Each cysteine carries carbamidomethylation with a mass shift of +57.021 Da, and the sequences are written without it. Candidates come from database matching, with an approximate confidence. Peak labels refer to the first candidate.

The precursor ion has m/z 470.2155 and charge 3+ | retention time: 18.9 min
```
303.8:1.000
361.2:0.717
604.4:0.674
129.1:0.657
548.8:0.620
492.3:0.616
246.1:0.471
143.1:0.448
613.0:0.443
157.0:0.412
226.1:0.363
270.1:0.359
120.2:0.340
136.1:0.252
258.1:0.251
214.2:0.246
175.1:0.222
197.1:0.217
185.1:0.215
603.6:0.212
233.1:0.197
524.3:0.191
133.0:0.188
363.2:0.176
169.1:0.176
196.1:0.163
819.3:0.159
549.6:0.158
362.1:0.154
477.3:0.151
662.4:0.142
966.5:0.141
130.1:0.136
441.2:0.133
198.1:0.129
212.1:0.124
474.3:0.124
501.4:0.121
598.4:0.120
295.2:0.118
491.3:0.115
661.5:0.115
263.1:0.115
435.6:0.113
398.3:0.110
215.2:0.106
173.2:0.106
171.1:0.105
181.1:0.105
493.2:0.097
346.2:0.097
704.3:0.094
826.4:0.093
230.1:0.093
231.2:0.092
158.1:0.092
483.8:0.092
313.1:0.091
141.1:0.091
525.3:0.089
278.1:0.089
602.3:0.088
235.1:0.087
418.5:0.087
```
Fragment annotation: [(175.1, "y1"), (491.3, "y3"), (246.1, "y3(2+)"), (303.8, "y4(2+)"), (361.2, "y5(2+)"), (492.3, "y7(2+)"), (548.8, "y8(2+)"), (613.0, "y9(2+)"), (661.5, "y10(2+)"), (185.1, "b2"), (313.1, "b3"), (474.3, "y3-17"), (295.2, "b3-18"), (157.0, "a2"), (120.2, "imm F")]
Interpretation: SPQIFDDDRCR
Confidence: 99%
Next best: none in contention
Mods: only the fixed ones; Chemical formula: C57H89N19O21S; Share of listed intensity explained: 40%; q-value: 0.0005; Source protein: Unconventional myosin-Id (MYO1D, A0A0B8RTG1); Residues: 597-607; Taxon: Sus scrofa; Neutral mass: 1407.625 Da; Order not shown by the fragments: F5-D6, R9-C10

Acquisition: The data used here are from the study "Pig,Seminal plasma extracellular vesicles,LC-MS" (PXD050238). Organism: Sus scrofa domesticus. Recorded for this sample: strain: Yorkshire; material: seminal plasma extracellular vesicles; extract: ultracentrifugation-isolated vesicles, urea lysis, FASP trypsin digest. Protein digestion was performed with trypsin. MS2 spectra: HCD, acquired on Orbitrap Fusion. Fragment masses are of low resolution, good to about 0.5 m/z.